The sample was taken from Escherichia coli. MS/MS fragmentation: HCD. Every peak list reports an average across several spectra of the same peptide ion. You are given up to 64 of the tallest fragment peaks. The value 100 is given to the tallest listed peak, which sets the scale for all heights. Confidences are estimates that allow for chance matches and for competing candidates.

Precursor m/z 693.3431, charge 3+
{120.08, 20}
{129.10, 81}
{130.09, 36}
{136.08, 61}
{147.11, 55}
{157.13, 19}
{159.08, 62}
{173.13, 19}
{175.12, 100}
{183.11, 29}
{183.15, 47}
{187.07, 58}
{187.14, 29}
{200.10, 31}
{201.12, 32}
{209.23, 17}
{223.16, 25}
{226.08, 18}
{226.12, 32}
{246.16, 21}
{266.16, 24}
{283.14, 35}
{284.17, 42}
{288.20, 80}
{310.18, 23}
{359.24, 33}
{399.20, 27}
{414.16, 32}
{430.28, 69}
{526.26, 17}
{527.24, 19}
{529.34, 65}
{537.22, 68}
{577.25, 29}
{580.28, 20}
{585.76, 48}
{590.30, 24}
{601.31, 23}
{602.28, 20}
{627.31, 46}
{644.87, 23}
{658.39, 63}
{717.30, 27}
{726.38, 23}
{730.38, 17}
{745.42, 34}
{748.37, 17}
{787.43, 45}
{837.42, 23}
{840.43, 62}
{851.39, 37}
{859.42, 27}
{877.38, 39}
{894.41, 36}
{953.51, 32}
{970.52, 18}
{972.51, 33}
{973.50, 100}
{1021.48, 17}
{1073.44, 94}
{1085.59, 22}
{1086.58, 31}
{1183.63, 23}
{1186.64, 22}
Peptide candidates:
- AGKE[Carboxy]EAHGAPLGEEEVALAR, weak
- AGKEE[Carboxy]AHGAPLGEEEVALAR, weak
The peaks do not settle the modification site.
From protein: Transketolase 2 (tktB, P33570)
Location: 254-273
Species: Escherichia coli
Assigned peaks for the first candidate:
mz,ion
120.08,b3-H2O++
175.12,y1
226.12,int GAP
246.16,y2
359.24,y3
430.28,y4
526.26,int PLGEE
529.34,y5
658.39,y6
787.43,y7
851.39,b17-H2O++
877.38,b9-H2O
973.50,y9
1086.58,y10
1183.63,y11